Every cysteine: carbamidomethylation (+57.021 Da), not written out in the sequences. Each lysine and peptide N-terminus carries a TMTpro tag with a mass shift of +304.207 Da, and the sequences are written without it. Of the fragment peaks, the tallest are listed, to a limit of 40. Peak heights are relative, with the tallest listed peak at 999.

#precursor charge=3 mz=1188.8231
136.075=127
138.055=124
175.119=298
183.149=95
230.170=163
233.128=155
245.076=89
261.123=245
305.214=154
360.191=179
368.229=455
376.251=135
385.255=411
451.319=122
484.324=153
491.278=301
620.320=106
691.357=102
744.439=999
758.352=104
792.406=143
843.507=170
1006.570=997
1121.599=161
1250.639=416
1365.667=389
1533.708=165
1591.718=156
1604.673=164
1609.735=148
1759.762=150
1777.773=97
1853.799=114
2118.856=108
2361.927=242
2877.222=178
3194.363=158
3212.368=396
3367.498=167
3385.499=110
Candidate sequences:
* ADEATAGGS(ph)RS(ph)EDEDEDDEDYVPYVPLR, 85%
* ADEAT(ph)AGGSRS(ph)EDEDEDDEDYVPYVPLR, 5%
* ADEAT(ph)AGGS(ph)RSEDEDEDDEDYVPYVPLR, 5%
The fragments leave the site open.
Molecular formula: C136[13C]7H217N35[15N]2O65P2
Calculated monoisotopic mass: 3563.4463 Da
Precursor error: +0.3 ppm
Bond coverage: 16 of 27
Species: Mus musculus
Observed mass: 3563.447 Da
Order not shown by the fragments: A6-D13, E14-D15, E16-D17, P23-Y24, P26-L27
Marked peaks, taking the likeliest candidate: imm. Y at 136.075, y1 at 175.119, internal-PY-CO at 233.128, internal-DE at 245.076, internal-PY at 261.123, intact tag at 305.214, internal-YVP at 360.191, y3-NH3 at 368.229, b1 at 376.251, y3 at 385.255, y4 at 484.324, b2 at 491.278, b3 at 620.320, b4 at 691.357, y6 at 744.439, b5 at 792.406, y7 at 843.507, y8 at 1006.570, y9 at 1121.599, y10 at 1250.639, y11 at 1365.667, y13-H2O at 1591.718, y13 at 1609.735, y15 at 1853.799

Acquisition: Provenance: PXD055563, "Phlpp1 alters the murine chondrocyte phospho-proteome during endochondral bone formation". Derived from Mus musculus. Experimental condition: material: chondrocytes; extract: phosphopeptide enriched (Fe-NTA); fraction: 03. The proteins underwent trypsin digestion. These spectra were measured on Orbitrap Fusion Lumos.